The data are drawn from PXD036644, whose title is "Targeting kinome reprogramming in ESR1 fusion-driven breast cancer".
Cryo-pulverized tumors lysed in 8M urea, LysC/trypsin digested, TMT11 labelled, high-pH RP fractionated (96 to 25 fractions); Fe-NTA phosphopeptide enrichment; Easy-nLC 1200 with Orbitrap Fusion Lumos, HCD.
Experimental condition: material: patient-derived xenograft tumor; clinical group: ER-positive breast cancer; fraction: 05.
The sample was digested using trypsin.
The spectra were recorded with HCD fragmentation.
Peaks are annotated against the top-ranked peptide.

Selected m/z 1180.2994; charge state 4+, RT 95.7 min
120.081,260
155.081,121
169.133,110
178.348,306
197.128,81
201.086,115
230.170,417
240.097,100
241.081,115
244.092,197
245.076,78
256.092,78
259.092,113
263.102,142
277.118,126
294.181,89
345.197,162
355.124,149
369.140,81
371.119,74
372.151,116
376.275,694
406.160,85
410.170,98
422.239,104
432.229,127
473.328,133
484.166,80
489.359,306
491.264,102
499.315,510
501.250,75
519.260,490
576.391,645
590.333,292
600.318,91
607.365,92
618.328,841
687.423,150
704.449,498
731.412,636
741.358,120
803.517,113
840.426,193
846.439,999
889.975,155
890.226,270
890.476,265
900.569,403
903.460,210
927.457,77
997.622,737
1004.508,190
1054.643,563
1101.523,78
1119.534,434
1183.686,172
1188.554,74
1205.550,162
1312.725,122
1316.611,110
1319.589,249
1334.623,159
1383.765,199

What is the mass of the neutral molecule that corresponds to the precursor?
Taking the proton mass 1.00728 off the m/z and then multiplying by 4 gives 4717.168 Da.

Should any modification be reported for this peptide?
Yes, a TMT 6/10/11-plex tag on the N-terminus and a TMT 6/10/11-plex tag on K39.

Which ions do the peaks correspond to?
120.08 = imm. F, 155.08 = GP internal, 169.13 = PV-CO internal, 197.13 = PV internal, 201.09 = EA internal, 230.17 = tag ion, 241.08 = EE-H2O internal, 244.09 = QD internal, 245.08 = DE internal, 259.09 = EE internal, 263.10 = FD internal, 277.12 = FE internal, 294.18 = PPV internal, 345.20 = b1, 372.15 = QDQ internal, 376.28 = y1, 406.16 = FEE internal, 410.17 = FDF internal, 422.24 = PPVQ internal, 432.23 = b2, 489.36 = y2, 491.26 = a3, 499.32 = y7^2, 501.25 = b3-H2O, 519.26 = b3, 576.39 = y3, 590.33 = a4, 600.32 = b4-H2O, 618.33 = b4, 687.42 = y4-NH3, 704.45 = y4, 731.41 = b5, 803.52 = y5, 846.44 = b6, 900.57 = y6, 903.46 = b7, 997.62 = y7, 1004.51 = b8, 1054.64 = y8, 1101.52 = b9-H2O, 1119.53 = b9, 1183.69 = y9, 1188.55 = b10-H2O, 1312.73 = y10, 1316.61 = b11-H2O, 1334.62 = b11, 1383.77 = y11

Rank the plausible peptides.
[+229.1629]-DSSVLDGTDSQTGNDEEAFDFFEEQDQVAEEGPPVQSLK[+229.1629]
P(correct): 0.99
Other contenders: none

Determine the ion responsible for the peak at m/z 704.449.
m/z: 704.449 | Ion: y4 | Description: the last 4 residues (QSLK), charge 1+

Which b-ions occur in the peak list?
b1, b2, b3, b4, b5, b6, b7, b8, b9 and b11.